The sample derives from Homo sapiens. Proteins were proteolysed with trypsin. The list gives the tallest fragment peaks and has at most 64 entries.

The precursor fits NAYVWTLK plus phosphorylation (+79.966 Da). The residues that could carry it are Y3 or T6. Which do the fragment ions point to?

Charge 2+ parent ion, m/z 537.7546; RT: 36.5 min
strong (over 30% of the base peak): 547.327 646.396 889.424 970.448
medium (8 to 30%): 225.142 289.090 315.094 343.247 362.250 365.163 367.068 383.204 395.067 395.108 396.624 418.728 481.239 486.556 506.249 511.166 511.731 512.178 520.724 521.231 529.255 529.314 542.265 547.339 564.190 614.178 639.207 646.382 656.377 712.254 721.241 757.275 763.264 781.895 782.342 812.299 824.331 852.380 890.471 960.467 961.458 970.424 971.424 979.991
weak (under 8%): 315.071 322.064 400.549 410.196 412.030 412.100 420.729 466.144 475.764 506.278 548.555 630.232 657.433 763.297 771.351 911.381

Site: Y3. Peptide: NAY[Phospho]VWTLK. Judged by y4 at 547.327 and y5 at 646.396, the fit is to Y3 and not to T6.

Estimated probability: 0.99
What each peak is: 547.33 is y4; 646.40 is y5; 889.42 is y6; 960.47 is y7; 529.31 is y4-H2O; 511.17 is b4-NH3; 911.38 is b7-NH3; 630.23 is internal-Y[Phospho]VWT